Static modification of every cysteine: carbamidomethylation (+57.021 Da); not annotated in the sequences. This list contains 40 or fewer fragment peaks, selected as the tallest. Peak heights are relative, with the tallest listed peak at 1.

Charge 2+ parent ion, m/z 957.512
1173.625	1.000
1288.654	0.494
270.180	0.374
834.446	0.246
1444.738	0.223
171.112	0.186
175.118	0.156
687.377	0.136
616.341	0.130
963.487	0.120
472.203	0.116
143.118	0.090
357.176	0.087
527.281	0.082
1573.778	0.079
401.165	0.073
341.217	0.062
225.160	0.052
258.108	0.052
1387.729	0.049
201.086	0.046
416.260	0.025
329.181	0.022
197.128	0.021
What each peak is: {"1173.625": "y10", "1288.654": "y11", "270.180": "b3", "834.446": "y7", "1444.738": "y13", "171.112": "b2", "175.118": "y1", "687.377": "y6", "616.341": "y5", "963.487": "y8", "143.118": "a2", "357.176": "int(VAEG)", "527.281": "b6", "1573.778": "y14", "401.165": "int(EGVN(+0.98))", "341.217": "b4", "258.108": "int(EQ)", "1387.729": "y12", "201.086": "int(AE)", "416.260": "y3"}
Peptide candidates:
- GLVAEGVN(+0.98)PLEFAAEQLR (90%)
Elemental formula: C85H136N22O28; Monoisotopic mass: 1912.9894 Da; Explained intensity: 95%; Residues the ladder does not order: G1-L2, P9-L10, A14-E15, Q16-L17

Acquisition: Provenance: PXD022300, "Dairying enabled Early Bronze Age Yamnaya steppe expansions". Conditions of this sample: organism: Homo sapiens; material: dental calculus (ancient). The digestion used trypsin. Spectrometer: Q Exactive HF.